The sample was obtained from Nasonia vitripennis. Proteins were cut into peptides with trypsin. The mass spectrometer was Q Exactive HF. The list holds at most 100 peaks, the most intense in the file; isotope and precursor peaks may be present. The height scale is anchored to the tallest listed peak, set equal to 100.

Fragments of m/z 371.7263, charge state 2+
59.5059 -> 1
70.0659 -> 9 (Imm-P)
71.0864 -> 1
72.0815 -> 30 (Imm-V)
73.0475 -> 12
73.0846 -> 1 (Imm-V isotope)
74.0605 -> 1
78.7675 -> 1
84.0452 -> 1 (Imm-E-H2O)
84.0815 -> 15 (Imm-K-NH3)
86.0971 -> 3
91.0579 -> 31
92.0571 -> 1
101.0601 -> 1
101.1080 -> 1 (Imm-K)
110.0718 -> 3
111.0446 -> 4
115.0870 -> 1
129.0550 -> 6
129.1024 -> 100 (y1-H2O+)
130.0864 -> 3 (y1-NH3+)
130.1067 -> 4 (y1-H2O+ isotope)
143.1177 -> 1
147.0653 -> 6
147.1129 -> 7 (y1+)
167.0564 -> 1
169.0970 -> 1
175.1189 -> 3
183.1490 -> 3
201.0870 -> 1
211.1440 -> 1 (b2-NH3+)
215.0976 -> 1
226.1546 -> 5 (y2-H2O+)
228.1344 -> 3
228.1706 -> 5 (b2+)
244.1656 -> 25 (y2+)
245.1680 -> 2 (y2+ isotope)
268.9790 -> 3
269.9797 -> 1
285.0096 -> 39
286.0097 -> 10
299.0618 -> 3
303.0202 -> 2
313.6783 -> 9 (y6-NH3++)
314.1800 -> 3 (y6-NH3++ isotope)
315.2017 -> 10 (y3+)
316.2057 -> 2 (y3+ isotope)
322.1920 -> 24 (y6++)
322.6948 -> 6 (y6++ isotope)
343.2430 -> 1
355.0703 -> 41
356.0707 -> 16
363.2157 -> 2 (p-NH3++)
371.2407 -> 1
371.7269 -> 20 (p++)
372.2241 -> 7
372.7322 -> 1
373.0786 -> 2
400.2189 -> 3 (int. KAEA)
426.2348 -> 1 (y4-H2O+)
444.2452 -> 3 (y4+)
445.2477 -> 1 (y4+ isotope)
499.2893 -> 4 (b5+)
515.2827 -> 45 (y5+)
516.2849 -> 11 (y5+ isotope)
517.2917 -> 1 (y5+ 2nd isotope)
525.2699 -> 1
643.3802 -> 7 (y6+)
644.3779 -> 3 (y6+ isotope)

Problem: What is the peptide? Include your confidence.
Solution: VKAEAPK - 99%

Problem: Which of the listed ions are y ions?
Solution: y1, y2, y3, y4, y5 and y6.

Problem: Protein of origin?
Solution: Uncharacterized protein (100114423, A0A7M6UDL5), residues 187 to 193.

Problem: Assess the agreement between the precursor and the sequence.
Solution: The error is -0.6 ppm, given a calculated m/z of 371.7265.